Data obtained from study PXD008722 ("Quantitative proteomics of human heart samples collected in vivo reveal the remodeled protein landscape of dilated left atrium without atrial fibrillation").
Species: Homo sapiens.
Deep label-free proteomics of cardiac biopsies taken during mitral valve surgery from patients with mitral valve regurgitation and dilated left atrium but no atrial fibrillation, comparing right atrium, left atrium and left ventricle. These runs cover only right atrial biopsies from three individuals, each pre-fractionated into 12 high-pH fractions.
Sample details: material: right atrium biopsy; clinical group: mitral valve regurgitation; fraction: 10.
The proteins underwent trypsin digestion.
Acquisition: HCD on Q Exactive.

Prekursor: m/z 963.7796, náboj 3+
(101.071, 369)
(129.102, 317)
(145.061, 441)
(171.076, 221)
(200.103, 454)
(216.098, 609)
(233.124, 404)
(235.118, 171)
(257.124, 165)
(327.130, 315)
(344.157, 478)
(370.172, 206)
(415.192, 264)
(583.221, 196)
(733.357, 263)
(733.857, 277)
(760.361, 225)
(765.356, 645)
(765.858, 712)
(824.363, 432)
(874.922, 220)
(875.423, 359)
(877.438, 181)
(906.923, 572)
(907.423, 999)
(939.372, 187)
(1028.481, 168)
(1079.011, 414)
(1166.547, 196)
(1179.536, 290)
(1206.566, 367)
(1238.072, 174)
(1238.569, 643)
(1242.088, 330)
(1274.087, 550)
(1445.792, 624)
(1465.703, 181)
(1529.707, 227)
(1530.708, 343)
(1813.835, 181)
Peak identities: {"583.221": "y4", "824.363": "y7 +GAL", "1166.547": "y10 +KVD", "1529.707": "y13 +PHE", "765.356": "y13^2", "906.923": "y15^2 +PW", "1238.072": "y20^2", "145.061": "b2 +SG", "216.098": "b3 +A", "344.157": "b4 +Q", "415.192": "b5 +A", "129.102": "y1-H2O", "760.361": "y7-CH4SO", "1465.703": "y13-CH4SO", "733.357": "y13-CH4SO^2", "874.922": "y15-CH4SO^2", "327.130": "b4-NH3", "257.124": "int GAQ", "101.071": "imm(Q)", "733.857": "y13-CH4SO^2 13C", "765.858": "y13^2 13C", "875.423": "y15-CH4SO^2 13C", "907.423": "y15^2 13C", "1530.708": "y13 13C"}
Candidate: SGAQATW(diox)TELPWPHEKVDGALC(cam)M(ox)EK [35%]
Neutral mass: 2888.317 Da